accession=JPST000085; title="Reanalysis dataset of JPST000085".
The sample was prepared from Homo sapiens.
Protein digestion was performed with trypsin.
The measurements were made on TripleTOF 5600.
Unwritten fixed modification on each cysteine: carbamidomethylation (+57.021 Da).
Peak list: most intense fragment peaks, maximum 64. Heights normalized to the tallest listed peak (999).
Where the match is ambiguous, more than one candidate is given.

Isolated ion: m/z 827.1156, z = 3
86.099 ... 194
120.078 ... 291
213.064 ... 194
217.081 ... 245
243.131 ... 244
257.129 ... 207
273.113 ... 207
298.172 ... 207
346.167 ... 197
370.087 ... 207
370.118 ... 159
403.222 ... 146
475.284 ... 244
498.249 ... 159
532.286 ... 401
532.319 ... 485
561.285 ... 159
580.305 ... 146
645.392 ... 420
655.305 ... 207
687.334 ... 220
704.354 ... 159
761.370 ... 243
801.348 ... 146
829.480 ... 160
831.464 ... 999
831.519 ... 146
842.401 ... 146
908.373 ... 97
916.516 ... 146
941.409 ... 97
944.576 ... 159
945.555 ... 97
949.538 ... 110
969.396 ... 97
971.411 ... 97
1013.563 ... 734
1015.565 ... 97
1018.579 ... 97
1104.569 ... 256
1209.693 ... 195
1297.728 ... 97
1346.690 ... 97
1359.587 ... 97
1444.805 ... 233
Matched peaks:
403.222	y3 +VER
829.480	y7
916.516	y8 +S
1013.563	y9 +P
1209.693	y11 +PV
298.172	b3 +SPL
1018.579	b11-H2O
86.099	imm L/I
Proposed peptide: SPLLVGPVSVSFSPVPSLAEIVER
Confidence in the match: fairly confident
Not ruled out: none
Modifications: none
Molecular formula: C114H187N27O34
Calculated monoisotopic mass: 2478.3734 Da
Error: -19.5 ppm
Matched intensity: 19%
Backbone bonds with an ion: 6 of 23
From protein: Beta-1,4-galactosyltransferase 3 (B4GALT3, O60512)
Protein positions: 81-104
Organism: Homo sapiens
Order not shown by the fragments: S1-L3, L4-S13, P14-V15, L18-I21, V22-R24